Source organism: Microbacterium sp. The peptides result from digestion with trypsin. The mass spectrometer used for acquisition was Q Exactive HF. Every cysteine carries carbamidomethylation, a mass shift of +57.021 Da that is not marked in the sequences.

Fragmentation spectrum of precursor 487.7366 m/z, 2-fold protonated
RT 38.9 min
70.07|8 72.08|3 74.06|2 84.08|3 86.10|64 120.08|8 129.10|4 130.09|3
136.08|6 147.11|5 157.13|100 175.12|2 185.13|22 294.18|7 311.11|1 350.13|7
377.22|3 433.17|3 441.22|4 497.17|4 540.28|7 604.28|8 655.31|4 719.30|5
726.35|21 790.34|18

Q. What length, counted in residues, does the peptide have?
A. 8 amino acid residues.

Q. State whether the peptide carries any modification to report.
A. Yes. Present: oxidation on M6.

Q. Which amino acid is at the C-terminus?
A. K (lysine).

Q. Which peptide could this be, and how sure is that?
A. AIADYM(ox)FK, probability 99%

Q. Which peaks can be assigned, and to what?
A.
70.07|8 [unknown] 72.08|3 [unknown] 74.06|2 [unknown] 84.08|3 [imm. K-NH3] 86.10|64 [imm. L/I] 120.08|8 [imm. F] 129.10|4 [y1-H2O] 130.09|3 [y1-NH3]
136.08|6 [imm. Y] 147.11|5 [y1] 157.13|100 [a2] 175.12|2 [unknown] 185.13|22 [b2] 294.18|7 [y2] 311.11|1 [internal YM(ox)] 350.13|7 [internal ADY]
377.22|3 [y3-CH4SO] 433.17|3 [unknown] 441.22|4 [y3] 497.17|4 [internal ADYM(ox)] 540.28|7 [y4-CH4SO] 604.28|8 [y4] 655.31|4 [y5-CH4SO] 719.30|5 [y5]
726.35|21 [y6-CH4SO] 790.34|18 [y6]